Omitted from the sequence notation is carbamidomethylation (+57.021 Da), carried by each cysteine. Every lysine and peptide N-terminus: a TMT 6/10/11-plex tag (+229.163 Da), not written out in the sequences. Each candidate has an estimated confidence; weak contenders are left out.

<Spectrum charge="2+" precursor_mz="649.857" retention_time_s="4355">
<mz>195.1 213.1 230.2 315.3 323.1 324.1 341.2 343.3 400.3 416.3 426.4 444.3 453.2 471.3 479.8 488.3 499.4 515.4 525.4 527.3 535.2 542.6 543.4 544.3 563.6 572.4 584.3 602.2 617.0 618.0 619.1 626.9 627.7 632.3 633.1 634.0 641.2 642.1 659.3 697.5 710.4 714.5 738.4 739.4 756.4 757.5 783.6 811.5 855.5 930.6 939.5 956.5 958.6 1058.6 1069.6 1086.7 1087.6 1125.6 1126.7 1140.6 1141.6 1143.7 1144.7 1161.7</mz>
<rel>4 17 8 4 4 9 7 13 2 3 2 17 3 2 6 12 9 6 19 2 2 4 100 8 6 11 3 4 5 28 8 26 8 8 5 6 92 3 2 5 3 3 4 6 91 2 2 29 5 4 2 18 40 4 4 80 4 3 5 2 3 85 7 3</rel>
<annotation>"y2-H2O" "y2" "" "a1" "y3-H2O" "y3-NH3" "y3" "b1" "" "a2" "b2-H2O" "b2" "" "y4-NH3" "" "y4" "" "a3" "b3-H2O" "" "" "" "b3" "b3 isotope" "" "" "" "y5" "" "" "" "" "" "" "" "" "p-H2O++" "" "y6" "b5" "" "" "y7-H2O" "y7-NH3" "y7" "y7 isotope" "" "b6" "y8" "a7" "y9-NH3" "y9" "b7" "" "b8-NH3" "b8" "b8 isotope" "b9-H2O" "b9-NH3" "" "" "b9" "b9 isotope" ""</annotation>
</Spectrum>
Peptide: ITVPGNFQGH (99%)
PTMs: only the fixed ones; Chemical formula: C56[13C]4H92N15[15N]O16; Theoretical neutral mass: 1297.6982 Da; Bond coverage: 9 of 9; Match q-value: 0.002; Precursor neutral mass: 1297.699 Da; Termini: one end was not made by the enzyme

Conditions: Origin (species): Homo sapiens. The sample: run type: fraction series; strain: Jurkat; material: cells; health: T-cell acute lymphoblastic leukemia cell line; time: 4 hours; tmt channels: vehicle (DMSO) x3, ALV1 1 µM, ALV2 1 µM; fraction: 23. Enzymatic digestion was performed using trypsin. Precursors were fragmented using CID; instrument: Orbitrap Fusion Lumos. Fragments were measured at unit resolution, so match them within 0.5 m/z.